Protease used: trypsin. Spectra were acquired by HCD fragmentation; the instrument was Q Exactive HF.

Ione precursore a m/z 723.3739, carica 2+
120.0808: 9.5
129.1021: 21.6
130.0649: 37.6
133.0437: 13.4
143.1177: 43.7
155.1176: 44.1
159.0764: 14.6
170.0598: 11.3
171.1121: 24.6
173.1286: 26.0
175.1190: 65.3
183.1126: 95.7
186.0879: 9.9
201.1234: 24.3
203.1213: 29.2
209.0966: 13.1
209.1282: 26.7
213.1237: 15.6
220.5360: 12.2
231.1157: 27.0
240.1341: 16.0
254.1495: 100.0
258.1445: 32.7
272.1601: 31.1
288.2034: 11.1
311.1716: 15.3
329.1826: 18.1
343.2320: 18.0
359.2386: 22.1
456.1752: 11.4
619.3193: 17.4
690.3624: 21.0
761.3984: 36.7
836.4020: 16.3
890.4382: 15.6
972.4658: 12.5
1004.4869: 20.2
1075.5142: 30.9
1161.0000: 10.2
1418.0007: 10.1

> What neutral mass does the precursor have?
(m/z − 1.00728) × 2 = 1444.733 Da.

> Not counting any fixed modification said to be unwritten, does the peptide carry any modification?
No.

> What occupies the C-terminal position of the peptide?
Arginine, R.

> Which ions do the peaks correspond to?
175.1190	y1 +R
288.2034	y2 +I
359.2386	y3 +A
619.3193	y5 +ME
690.3624	y6 +A
761.3984	y7 +A
890.4382	y8 +E
1004.4869	y9 +N
1075.5142	y10 +A
201.1234	b2 +IS
272.1601	b3 +A
183.1126	b2-H2O
254.1495	b3-H2O
173.1286	a2
143.1177	internal-AV-CO
159.0764	internal-SA
171.1121	internal-AV
186.0879	internal-AN
240.1341	internal-SAV-H2O
258.1445	internal-SAV
329.1826	internal-SAVA

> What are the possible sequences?
ISAVANEAAMEAIR
Certainty: 99%

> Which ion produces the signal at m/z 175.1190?
m/z 175.1190 is due to y1, that is, the last residue (R), charge 1+.

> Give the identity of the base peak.
The ion b3-H2O gives the peak at m/z 254.1495; it corresponds to the first 3 residues (ISA), charge 1+ after loss of water.

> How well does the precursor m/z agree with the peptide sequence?
A theoretical m/z of 723.3745 puts the error at -0.8 ppm.